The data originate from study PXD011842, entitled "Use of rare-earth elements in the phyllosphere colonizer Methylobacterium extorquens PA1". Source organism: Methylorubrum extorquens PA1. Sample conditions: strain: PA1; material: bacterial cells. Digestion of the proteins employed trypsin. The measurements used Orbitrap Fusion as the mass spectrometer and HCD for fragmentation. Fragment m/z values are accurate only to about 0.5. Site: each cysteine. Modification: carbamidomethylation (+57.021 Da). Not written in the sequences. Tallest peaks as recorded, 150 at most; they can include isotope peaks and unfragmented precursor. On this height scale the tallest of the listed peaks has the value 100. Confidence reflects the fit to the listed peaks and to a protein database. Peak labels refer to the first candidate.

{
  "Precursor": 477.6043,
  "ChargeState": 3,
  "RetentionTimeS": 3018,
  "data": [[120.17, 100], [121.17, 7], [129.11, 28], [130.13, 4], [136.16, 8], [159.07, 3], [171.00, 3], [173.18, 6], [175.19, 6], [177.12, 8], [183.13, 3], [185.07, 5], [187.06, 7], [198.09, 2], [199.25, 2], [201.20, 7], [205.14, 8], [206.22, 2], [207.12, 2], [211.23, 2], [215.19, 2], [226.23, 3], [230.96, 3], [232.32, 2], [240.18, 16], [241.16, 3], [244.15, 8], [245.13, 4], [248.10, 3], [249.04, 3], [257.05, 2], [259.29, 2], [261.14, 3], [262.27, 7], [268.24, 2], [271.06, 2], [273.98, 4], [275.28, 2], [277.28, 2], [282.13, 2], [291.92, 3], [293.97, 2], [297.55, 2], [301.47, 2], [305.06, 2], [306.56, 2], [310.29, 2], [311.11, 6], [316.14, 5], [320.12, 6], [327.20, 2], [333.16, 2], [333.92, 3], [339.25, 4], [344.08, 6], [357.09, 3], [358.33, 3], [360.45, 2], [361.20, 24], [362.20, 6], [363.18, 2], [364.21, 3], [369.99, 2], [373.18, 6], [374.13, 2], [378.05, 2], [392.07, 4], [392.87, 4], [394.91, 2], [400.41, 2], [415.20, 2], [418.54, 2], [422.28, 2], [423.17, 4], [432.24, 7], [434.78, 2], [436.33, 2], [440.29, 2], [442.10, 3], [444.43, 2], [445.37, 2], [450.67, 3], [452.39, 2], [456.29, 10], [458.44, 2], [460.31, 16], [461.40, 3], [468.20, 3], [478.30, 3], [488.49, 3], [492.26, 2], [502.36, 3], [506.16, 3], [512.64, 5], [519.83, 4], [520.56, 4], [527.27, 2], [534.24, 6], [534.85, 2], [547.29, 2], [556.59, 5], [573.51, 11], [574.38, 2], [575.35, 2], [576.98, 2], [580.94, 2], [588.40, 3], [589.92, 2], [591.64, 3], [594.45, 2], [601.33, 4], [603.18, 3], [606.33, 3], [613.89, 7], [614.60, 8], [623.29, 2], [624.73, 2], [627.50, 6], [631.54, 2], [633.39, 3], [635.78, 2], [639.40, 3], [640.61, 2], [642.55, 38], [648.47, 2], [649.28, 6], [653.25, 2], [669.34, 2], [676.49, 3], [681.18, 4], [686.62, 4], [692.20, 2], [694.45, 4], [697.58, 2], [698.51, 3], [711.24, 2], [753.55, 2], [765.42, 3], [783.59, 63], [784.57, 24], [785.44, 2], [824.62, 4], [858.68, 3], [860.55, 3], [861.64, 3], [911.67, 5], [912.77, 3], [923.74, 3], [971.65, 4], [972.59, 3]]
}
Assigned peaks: Imm-F 120.17, y7 783.59, y12++ 642.55, y7 iso1 784.57, y3 361.20, y4 460.31, y5 573.51, y8++ 456.29, b2 205.14, a2 177.12, y1 175.19, b3 320.12, y3 iso1 362.20, y8 911.67, b9 971.65, y4 iso1 461.40, b9 iso1 972.59, y8 iso1 912.77, y5 iso1 574.38
Possible sequences:
1) FGDAEKPLLVSVR 0.99
Matched intensity: 44%
Bonds covered: 9 of 12
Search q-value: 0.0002
Residues whose order the peaks leave open: A4-E5, P7-L8, S11-V12